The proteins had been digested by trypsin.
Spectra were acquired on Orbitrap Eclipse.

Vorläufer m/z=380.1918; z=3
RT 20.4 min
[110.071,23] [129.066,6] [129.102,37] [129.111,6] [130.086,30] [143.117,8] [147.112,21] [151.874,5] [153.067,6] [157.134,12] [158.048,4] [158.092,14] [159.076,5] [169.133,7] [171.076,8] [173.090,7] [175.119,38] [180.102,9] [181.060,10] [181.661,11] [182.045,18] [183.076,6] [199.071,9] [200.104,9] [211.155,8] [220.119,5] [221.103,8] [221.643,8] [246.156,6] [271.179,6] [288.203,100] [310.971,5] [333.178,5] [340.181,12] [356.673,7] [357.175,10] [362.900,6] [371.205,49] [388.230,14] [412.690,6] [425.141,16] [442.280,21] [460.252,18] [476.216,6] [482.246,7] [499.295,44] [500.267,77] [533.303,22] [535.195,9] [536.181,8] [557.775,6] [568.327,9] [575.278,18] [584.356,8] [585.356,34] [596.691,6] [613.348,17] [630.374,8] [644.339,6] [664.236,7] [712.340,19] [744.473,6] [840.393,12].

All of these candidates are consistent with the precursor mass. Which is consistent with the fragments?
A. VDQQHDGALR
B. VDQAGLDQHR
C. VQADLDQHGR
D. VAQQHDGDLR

Choose D, VAQQHDGDLR. b and y ions matched in the spectrum: 2 for A, 1 for B, 2 for C and 7 for D.

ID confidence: 99%
Assigned peaks:
| m/z | ion |
|---|---|
| 110.071 | immonium H |
| 143.117 | a2 |
| 158.092 | y1-NH3 |
| 175.119 | y1 |
| 271.179 | a3 |
| 288.203 | y2 |
| 356.673 | y6(2+) |
| 425.141 | internal-HDGD |
| 460.252 | y4 |
| 476.216 | y8-NH3(2+) |
| 575.278 | y5 |
| 712.340 | y6 |
| 840.393 | y7 |